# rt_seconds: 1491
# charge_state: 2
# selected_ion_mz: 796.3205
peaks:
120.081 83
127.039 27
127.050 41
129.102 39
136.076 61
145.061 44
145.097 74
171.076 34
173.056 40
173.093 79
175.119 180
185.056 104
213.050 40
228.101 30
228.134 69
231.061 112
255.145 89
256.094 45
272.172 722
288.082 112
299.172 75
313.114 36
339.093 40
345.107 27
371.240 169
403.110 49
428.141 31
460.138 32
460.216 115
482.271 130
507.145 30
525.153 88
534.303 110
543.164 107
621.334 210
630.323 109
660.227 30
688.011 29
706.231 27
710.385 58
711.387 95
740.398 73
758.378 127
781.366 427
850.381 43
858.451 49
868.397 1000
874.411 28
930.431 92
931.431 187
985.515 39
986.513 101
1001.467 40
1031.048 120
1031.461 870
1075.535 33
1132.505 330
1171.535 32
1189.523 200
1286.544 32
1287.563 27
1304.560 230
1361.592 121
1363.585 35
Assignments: 136.076 = Imm-Y; 145.061 = internal N(+0.98)G-CO; 173.056 = internal N(+0.98)G; 175.119 = y1; 213.050 = b2-H2O; 231.061 = b2; 255.145 = y2-NH3; 272.172 = y2; 288.082 = b3; 371.240 = y3; 403.110 = b4; 534.303 = y4; 543.164 = b6-H2O; 621.334 = y5; 706.231 = b7-H2O; 781.366 = y6; 850.381 = y7-H2O; 868.397 = y7; 1031.461 = y8; 1132.505 = y9; 1189.523 = y10; 1286.544 = y11-H2O; 1304.560 = y11
Candidate: DN(+0.98)GN(+0.98)GTYSC(+57.02)SYVPR, highly likely
Mass error: +0.5 ppm | Share of listed intensity explained: 66% | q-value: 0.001 | From protein: Filamin-A (FLNA, P21333) | Residues: 725-738

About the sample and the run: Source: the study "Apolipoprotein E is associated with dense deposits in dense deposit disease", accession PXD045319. Organism(s): Homo sapiens. Experimental condition: material: laser-microdissected glomeruli (FFPE kidney biopsy). Proteins were digested with trypsin.